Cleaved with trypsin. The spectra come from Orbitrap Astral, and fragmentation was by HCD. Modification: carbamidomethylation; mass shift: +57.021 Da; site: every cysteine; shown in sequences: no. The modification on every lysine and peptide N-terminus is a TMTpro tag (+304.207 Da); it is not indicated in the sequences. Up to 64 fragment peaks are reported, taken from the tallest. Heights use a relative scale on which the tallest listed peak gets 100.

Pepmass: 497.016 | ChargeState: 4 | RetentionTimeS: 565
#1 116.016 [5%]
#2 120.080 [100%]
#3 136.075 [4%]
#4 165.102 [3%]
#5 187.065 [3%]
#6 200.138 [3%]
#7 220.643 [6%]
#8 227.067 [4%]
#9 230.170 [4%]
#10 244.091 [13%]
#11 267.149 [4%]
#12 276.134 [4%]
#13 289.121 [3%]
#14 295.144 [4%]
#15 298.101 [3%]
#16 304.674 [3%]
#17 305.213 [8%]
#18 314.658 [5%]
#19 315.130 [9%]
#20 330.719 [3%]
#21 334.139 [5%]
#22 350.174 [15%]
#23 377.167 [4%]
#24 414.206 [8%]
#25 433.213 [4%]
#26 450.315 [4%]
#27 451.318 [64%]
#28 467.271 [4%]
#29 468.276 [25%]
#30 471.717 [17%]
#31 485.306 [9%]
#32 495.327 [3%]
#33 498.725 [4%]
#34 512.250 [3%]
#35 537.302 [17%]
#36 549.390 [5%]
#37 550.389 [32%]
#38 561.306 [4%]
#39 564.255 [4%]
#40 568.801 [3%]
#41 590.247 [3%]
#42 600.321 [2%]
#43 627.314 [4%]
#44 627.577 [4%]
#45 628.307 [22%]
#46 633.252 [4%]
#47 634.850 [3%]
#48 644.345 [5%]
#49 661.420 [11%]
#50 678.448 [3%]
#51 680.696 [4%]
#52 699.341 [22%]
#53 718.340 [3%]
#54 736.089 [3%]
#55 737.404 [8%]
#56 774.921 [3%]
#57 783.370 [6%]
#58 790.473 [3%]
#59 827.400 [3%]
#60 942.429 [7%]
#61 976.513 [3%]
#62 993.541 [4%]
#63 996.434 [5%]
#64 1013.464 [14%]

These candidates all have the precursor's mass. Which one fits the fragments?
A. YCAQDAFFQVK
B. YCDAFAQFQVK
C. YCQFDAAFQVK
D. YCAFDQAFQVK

A, sequence YCAQDAFFQVK.

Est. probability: 99%
What each peak is: 451.318 is y1 | 550.389 is y2 | 678.448 is y3 | 468.276 is b1 | 628.307 is b2 | 699.341 is b3 | 827.400 is b4 | 942.429 is b5 | 1013.464 is b6 | 661.420 is y3-NH3 | 634.850 is y8-H2O++ | 996.434 is b6-NH3 | 244.091 is internal QD | 267.149 is internal FF-CO | 276.134 is internal FQ | 295.144 is internal FF | 315.130 is internal AQD | 334.139 is internal DAF | 120.080 is Imm-F | 136.075 is Imm-Y | 305.213 is intact tag